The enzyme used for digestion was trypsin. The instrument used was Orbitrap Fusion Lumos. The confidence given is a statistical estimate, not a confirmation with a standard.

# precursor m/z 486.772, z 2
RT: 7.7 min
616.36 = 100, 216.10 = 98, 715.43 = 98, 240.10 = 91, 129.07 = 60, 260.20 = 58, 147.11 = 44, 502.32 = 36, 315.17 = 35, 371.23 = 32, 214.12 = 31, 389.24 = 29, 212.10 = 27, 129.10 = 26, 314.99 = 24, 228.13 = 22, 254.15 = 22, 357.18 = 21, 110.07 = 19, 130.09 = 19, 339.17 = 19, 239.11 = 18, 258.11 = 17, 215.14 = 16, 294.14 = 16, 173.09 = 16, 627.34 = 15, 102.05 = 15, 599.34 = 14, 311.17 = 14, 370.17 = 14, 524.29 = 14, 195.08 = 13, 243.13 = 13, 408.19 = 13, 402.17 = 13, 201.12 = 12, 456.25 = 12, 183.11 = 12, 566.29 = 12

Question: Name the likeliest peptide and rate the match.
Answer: EQVNIELK
Confidence in the match: 0.99

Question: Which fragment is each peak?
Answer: {"102.05": "a1", "129.10": "y1-H2O", "130.09": "y1-NH3", "147.11": "y1", "214.12": "int. VN", "215.14": "int. IE-CO", "228.13": "int. QV", "240.10": "b2-H2O", "243.13": "int. IE", "258.11": "b2", "260.20": "y2", "339.17": "b3-H2O", "357.18": "b3", "371.23": "y3-H2O", "389.24": "y3", "456.25": "int. VNIE", "502.32": "y4", "566.29": "b5-H2O", "599.34": "y5-NH3", "616.36": "y5", "715.43": "y6"}

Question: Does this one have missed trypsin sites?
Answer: None present.

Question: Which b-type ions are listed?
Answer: b2 and b3.

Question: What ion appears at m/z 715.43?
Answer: The signal at m/z 715.43 corresponds to y6, namely the last 6 residues (VNIELK), charge 1+.

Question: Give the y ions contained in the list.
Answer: y1, y2, y3, y4, y5 and y6.